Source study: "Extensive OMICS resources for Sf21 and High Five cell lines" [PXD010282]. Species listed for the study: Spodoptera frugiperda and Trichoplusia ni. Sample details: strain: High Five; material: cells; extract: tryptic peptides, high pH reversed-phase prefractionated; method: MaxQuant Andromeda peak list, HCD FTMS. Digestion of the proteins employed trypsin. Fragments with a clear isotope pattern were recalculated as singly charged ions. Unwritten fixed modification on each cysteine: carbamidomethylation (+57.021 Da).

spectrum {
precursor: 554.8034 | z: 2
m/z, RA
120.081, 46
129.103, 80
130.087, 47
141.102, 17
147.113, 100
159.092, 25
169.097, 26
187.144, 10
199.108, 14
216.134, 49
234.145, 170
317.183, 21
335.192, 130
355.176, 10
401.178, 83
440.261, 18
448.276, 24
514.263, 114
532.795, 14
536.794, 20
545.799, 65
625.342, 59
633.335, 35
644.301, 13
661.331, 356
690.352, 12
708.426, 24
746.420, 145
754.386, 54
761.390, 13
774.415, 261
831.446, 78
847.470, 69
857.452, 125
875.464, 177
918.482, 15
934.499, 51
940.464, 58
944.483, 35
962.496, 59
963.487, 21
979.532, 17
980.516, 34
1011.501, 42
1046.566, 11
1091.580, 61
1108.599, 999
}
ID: REDLFITSK
Match probability: 50%
Runners-up: REDIFITSK, 50%
Annotated peaks for the leading candidate: immonium F 120.081, y1-18 129.103, y1-17 130.087, y1 147.113, y2-18 216.134, y2 234.145, y3-18 317.183, y3 335.192, b3 401.178, y4 448.276, b4 514.263, p-18^2 545.799, a5 633.335, b5-17 644.301, b5 661.331, y6 708.426, a6 746.420, b6 774.415, a7 847.470, b7-18 857.452, b7 875.464, a8 934.499, b8-18 944.483, b8 962.496, p 1108.599